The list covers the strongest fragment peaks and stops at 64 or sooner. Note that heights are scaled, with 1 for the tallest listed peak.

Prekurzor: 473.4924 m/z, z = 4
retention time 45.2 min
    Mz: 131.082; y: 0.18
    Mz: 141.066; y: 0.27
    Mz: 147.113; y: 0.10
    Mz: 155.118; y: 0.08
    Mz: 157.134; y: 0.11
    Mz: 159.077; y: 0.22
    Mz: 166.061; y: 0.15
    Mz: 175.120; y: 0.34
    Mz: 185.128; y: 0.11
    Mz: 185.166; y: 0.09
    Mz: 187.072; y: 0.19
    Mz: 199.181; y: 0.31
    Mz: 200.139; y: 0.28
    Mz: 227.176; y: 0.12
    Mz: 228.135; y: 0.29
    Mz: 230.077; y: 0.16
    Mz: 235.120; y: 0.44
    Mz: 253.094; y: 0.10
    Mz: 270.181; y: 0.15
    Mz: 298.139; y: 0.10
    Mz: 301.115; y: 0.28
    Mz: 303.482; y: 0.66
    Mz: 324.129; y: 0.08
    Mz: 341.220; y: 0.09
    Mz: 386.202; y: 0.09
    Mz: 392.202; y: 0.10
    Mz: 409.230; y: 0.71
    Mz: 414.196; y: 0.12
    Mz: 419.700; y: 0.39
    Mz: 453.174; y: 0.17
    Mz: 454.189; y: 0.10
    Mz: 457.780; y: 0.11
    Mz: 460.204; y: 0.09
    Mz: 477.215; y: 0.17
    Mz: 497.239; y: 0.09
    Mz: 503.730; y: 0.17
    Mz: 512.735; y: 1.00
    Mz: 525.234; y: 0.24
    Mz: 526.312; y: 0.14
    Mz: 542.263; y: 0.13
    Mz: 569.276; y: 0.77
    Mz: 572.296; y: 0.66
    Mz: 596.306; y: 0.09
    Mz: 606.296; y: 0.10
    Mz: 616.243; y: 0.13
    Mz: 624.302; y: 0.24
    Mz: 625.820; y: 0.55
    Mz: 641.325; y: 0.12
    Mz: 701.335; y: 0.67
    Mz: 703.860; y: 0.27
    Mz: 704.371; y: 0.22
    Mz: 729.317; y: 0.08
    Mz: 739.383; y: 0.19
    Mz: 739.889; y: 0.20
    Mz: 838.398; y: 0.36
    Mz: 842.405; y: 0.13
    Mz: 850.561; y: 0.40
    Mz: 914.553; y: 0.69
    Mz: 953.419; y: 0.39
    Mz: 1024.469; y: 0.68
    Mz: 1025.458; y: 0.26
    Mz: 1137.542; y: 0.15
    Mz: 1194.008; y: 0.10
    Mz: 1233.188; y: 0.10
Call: ADNLAGVLIADHEYPHR (99%)
Mods: none
Monoisotopic mass: 1889.9384 Da
Mass error: +1.1 ppm
Matched intensity: 73%
Bonds covered: 14 of 16
Protein: LD34211p (Ykt6, Q9W3M8)
Residues: 73-89
Species: Drosophila melanogaster
Observed mass: 1889.940 Da
Peak identities: internal LA-CO = 157.134; a2 = 159.077; y1 = 175.120; internal LA = 185.128; b2 = 187.072; internal LI-CO = 199.181; internal NL-CO = 200.139; internal LI = 227.176; internal NL = 228.135; internal DN = 230.077; internal PH = 235.120; internal DH = 253.094; internal GVL = 270.181; b3 = 301.115; internal ADH = 324.129; internal LAGV = 341.220; a4 = 386.202; y3-NH3 = 392.202; y3 = 409.230; b4 = 414.196; y6++ = 419.700; internal ADHE = 453.174; y7++ = 477.215; y8-H2O++ = 503.730; y8++ = 512.735; b6-NH3 = 525.234; b6 = 542.263; y9++ = 569.276; y4 = 572.296; b7-NH3 = 624.302; y10++ = 625.820; b7 = 641.325; y5 = 701.335; y12++ = 703.860; y13++ = 739.383; y13++ M+1 = 739.889; y6 = 838.398; y7 = 953.419; y8 = 1024.469; y9 = 1137.542

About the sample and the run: The sample was sourced from Drosophila melanogaster. Sample conditions: material: cultured cells; medium: Schneider's Drosophila medium; time: 48 h. Proteins were subjected to digestion with trypsin. The fragmentation method was HCD, and the measurements were made on Q Exactive HF.